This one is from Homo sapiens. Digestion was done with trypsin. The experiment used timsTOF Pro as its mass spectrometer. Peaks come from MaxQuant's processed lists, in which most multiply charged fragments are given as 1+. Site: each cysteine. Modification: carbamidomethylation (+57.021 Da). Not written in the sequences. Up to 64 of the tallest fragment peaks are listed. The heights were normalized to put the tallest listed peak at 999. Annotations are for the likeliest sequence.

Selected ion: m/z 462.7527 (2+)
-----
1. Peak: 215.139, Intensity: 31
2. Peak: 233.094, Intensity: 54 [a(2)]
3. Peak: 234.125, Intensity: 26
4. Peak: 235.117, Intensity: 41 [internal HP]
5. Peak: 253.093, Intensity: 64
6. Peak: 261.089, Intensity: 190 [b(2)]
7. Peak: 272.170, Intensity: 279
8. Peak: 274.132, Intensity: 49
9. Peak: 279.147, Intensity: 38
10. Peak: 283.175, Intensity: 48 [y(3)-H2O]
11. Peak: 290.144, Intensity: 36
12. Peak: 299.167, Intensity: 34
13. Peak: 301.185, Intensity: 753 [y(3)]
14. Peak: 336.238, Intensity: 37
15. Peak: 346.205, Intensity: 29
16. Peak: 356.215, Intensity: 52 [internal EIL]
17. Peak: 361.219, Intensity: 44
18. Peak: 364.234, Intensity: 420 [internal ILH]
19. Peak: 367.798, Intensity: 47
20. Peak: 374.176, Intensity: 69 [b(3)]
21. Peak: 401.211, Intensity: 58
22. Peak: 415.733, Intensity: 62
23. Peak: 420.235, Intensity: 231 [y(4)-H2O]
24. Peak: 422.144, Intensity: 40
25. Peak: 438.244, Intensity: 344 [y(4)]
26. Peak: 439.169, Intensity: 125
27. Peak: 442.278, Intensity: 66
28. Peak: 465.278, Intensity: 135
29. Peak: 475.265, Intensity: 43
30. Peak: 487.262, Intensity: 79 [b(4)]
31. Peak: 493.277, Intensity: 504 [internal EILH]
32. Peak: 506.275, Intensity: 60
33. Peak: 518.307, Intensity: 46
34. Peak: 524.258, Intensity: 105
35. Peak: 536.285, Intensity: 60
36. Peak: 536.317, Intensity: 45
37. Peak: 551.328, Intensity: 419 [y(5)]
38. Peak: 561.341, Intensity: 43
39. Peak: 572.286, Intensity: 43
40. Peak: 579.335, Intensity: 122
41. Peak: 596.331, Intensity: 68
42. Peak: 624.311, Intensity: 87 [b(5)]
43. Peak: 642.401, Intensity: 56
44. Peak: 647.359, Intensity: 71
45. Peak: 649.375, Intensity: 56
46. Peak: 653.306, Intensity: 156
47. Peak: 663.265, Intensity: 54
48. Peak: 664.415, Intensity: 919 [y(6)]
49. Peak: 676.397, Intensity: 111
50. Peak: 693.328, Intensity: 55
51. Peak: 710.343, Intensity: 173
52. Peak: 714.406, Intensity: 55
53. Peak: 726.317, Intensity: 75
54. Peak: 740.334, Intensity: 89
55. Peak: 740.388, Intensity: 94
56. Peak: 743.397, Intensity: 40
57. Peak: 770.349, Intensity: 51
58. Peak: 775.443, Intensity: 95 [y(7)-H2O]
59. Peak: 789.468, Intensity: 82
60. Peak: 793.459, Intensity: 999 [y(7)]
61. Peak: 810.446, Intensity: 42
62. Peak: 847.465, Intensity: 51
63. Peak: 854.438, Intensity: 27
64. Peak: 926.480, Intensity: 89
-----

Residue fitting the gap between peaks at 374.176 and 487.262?
It works out to 113.086, which fits leucine or isoleucine (L/I) (residue mass 113.084).

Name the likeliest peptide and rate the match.
MEILHPGK 99%